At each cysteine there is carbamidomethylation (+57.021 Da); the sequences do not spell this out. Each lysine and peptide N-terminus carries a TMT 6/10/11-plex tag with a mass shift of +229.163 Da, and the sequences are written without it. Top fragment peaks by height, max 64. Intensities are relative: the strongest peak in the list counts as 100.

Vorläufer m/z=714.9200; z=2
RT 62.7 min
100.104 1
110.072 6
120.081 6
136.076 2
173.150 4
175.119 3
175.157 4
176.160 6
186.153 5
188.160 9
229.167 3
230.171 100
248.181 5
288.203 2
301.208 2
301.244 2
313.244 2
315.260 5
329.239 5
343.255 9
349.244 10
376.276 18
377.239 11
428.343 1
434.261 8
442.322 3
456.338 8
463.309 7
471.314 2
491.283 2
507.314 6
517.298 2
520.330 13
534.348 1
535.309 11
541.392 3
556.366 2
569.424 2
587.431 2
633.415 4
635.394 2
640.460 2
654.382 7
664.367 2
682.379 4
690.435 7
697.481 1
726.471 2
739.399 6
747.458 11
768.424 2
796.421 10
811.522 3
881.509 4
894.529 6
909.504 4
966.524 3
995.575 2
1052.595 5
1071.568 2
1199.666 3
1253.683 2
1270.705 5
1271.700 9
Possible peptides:
- FGTFGGLGSK (prob. 99%)
Molecular formula: C61[13C]8H107N13[15N]2O17
Calculated mass: 1427.8178 Da
Backbone bonds with an ion: 9 of 9
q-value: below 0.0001
Fragment matches: 120.081 = immonium F | 230.171 = intact tag | 349.244 = a1 | 376.276 = y1 | 377.239 = b1 | 434.261 = b2 | 463.309 = y2 | 507.314 = a3 | 517.298 = b3-H2O | 520.330 = y3 | 535.309 = b3 | 633.415 = y4 | 654.382 = a4 | 664.367 = b4-H2O | 682.379 = b4 | 690.435 = y5 | 739.399 = b5 | 747.458 = y6 | 768.424 = a6 | 796.421 = b6 | 881.509 = a7 | 894.529 = y7 | 909.504 = b7 | 966.524 = b8 | 995.575 = y8 | 1052.595 = y9

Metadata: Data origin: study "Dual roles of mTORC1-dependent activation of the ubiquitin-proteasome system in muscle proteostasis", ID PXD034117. The analysed material came from Mus musculus. Recorded for this sample: material: skeletal muscle. Proteolysis: trypsin. Instrument = Q Exactive HF.